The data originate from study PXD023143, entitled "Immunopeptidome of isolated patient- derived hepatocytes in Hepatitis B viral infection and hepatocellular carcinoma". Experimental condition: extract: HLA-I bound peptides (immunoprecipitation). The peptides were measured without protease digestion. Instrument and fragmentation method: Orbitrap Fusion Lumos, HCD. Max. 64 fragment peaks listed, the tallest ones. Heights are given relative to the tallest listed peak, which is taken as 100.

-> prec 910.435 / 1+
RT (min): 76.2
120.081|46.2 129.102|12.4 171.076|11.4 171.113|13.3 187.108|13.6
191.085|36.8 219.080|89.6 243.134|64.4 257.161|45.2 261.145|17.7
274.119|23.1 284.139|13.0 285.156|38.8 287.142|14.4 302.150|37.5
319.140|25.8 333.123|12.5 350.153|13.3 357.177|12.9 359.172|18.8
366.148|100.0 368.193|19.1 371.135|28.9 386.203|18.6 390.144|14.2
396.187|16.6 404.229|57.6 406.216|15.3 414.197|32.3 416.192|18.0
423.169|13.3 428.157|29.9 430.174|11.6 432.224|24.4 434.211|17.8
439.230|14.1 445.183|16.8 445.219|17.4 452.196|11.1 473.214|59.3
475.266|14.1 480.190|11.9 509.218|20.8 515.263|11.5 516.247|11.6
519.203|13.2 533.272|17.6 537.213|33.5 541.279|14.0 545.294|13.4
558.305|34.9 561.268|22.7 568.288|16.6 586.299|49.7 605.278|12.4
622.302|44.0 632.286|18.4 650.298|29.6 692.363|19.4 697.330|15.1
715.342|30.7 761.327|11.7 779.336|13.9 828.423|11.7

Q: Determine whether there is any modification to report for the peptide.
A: Yes, it carries oxidation on M1.

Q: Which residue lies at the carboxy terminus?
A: Leucine or isoleucine, L/I.

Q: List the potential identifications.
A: M(+15.99)AFGGGLEL
Conf.: confident

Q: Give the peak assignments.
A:
imm. F 120.08
a(2) 191.09
b(2) 219.08
y(2)-H2O 243.13
y(2) 261.15
GGGL internal 285.16
b(3)-CH4SO 302.15
FGGG internal 319.14
GGLE internal 357.18
b(4)-CH4SO 359.17
b(3) 366.15
b(5)-CH4SO 416.19
b(4) 423.17
a(5) 452.20
b(6)-CH4SO 473.21
b(5) 480.19
a(6) 509.22
b(6)-H2O 519.20
b(6) 537.21
y(6) 545.29
b(7)-CH4SO 586.30
a(7) 622.30
b(7)-H2O 632.29
b(7) 650.30
y(7) 692.36
b(8)-CH4SO 715.34
b(8)-H2O 761.33
b(8) 779.34

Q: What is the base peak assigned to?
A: You are looking at b(3) at m/z 366.148, which corresponds to the first 3 residues (MAF), charge 1+.

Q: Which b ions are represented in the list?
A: b2, b3, b4, b5, b6, b7 and b8.